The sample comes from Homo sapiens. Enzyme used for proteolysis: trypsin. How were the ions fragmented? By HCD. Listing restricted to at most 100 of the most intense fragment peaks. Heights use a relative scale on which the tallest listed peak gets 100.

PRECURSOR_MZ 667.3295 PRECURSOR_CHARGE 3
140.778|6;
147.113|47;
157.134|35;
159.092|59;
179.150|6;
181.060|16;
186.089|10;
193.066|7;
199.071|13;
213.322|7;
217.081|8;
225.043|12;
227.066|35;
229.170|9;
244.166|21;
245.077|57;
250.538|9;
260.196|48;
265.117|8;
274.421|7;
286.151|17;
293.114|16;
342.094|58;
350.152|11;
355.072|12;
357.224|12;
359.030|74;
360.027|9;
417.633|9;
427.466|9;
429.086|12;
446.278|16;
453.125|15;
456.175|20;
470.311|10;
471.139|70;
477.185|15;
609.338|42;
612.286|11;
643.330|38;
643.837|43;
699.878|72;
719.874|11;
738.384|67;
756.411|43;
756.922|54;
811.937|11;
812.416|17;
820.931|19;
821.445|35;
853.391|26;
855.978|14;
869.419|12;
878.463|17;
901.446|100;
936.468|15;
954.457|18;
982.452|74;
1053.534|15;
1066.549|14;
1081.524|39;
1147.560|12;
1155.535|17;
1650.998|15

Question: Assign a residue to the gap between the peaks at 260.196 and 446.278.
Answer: The gap equals 186.082 and corresponds to tryptophan (W), which has a residue mass of 186.079.

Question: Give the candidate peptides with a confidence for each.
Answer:
  EDDELIREVYEYWIK: 99%

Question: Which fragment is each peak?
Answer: y1 at 147.113; immonium W at 159.092; a2 at 217.081; b2-H2O at 227.066; b2 at 245.077; y2 at 260.196; int. YE-CO at 265.117; int. RE at 286.151; int. YE at 293.114; b3-H2O at 342.094; int. YW at 350.152; y3 at 446.278; int. YEY at 456.175; b4-H2O at 471.139; y4 at 609.338; y9^2+ at 643.330; y9^2+ isotope at 643.837; y10^2+ at 699.878; y5 at 738.384; y11^2+ at 756.411; y12-H2O^2+ at 811.937; y12-NH3^2+ at 812.416; y12^2+ at 820.931; b7-H2O at 853.391; y13^2+ at 878.463; y6 at 901.446; b8-H2O at 982.452; b9-H2O at 1081.524

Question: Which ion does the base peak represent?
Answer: The ion at m/z 901.446 is y6, corresponding to the last 6 residues (YEYWIK), charge 1+.

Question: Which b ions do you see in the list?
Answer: b2.

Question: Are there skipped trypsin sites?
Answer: Yes, 1; the enzyme did not cut after R7.